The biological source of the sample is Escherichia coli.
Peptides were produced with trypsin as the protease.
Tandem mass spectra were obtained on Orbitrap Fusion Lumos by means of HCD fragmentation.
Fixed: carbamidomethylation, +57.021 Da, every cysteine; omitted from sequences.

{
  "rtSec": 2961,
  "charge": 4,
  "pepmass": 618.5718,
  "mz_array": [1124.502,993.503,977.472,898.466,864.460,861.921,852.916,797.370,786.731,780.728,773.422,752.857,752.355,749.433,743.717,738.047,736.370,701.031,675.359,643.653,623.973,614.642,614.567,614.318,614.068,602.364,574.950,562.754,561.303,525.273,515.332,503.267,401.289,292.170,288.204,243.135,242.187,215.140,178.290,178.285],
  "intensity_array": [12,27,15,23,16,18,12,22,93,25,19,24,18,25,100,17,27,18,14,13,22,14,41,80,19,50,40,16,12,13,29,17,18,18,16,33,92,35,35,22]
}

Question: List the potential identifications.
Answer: IEQLREESHDIKEDFSNLIR
Conf.: 99%
Competing matches: -

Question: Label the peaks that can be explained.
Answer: 288.204 is y2; 401.289 is y3; 515.332 is y4; 602.364 is y5; 749.433 is y6; 864.460 is y7; 993.503 is y8; 561.303 is y9²⁺; 675.359 is y11²⁺; 525.273 is y13³⁺; 701.031 is y17³⁺; 743.717 is y18³⁺; 786.731 is y19³⁺; 243.135 is b2; 898.466 is b7; 861.921 is b14²⁺; 574.950 is b14³⁺; 623.973 is b15³⁺; 852.916 is b14-H2O²⁺; 215.140 is a2; 614.068 is prec-H2O⁴⁺; 614.318 is prec-NH3⁴⁺; 242.187 is internal IK; 614.567 is prec-NH3⁴⁺ iso1